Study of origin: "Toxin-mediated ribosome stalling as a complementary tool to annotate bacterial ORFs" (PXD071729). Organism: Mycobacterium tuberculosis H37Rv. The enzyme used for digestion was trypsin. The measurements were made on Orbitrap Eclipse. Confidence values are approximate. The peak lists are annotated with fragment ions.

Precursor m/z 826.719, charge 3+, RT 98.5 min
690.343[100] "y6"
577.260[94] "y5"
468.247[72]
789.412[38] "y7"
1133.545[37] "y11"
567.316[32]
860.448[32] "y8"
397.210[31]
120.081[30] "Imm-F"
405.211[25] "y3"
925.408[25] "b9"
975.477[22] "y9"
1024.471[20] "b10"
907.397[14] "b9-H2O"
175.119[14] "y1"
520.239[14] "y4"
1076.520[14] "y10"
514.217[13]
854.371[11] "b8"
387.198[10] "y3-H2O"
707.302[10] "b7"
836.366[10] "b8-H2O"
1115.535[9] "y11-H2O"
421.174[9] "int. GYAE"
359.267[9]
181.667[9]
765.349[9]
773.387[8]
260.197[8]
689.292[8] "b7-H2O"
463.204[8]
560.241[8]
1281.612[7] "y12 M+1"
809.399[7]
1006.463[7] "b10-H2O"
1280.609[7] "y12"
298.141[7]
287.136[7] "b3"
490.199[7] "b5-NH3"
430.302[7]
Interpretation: TGQGYAEFAVSSFGTDAVIGDTER
Match probability: 99%
Explained intensity: 72%; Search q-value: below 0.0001; Order taken from the database: T1-Q3, G4-E7, T22-E23